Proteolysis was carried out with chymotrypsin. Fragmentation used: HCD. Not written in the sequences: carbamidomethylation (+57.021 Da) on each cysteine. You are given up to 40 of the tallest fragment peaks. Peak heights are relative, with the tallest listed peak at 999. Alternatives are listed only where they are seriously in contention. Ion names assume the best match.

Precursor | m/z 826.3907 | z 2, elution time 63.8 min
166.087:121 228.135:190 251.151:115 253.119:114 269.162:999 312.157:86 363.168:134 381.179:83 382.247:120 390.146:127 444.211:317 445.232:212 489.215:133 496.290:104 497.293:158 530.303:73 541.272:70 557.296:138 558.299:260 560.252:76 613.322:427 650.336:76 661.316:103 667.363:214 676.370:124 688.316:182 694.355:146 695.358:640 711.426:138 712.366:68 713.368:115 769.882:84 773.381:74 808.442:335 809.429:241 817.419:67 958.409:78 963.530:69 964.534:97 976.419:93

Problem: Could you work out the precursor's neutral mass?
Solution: Taking the proton mass 1.00728 off the m/z and then multiplying by 2 gives 1650.767 Da.

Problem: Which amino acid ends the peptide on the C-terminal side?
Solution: That is phenylalanine (F).

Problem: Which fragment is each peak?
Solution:
166.087,y1 +F
253.119,y2 +S
381.179,y3 +Q
676.370,y6 +PVV
390.146,b3 +TCQ
489.215,b4 +V
560.252,b5 +A
688.316,b6 +Q
976.419,b10
363.168,y3-H2O
958.409,b10-H2O

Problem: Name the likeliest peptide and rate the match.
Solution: TCQVAQGSGSPVVQSF
Est. probability: 99%

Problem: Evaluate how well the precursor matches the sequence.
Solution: theoretical_mz=826.3909; error=-0.2 ppm.

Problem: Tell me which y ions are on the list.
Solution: y1, y2, y3 and y6.